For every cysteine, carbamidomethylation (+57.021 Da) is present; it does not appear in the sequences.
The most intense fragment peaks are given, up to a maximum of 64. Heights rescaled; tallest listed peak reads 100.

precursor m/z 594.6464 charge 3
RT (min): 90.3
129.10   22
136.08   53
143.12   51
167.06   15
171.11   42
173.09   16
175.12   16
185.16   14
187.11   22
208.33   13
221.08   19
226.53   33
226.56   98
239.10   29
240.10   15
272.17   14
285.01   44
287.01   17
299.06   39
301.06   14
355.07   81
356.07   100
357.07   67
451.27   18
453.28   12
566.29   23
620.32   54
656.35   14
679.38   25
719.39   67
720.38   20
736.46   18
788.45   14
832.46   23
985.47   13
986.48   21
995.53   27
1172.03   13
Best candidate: AVVASDIMYIVGQYPR
Confidence: 99%
Calculated mass: 1780.9182 Da; Mass error: -0.5 ppm; Explained intensity: 30%; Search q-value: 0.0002; Stretches of unproven order: A1-V2, V3-I7, G12-Y14
Assignments: 175.12 (y1); 272.17 (y2); 620.32 (y5); 719.39 (y6); 832.46 (y7); 995.53 (y8); 171.11 (b2); 656.35 (b7); 143.12 (a2); 136.08 (Imm-Y)

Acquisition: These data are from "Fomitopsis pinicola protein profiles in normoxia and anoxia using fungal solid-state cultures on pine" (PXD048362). In terms of species, the sample is from Fomitopsis pinicola. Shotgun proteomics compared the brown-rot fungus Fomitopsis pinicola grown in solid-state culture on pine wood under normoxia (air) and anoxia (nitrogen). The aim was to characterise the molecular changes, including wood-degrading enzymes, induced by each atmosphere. Digestion was done with trypsin. The mass spectrometer was Orbitrap Exploris 480.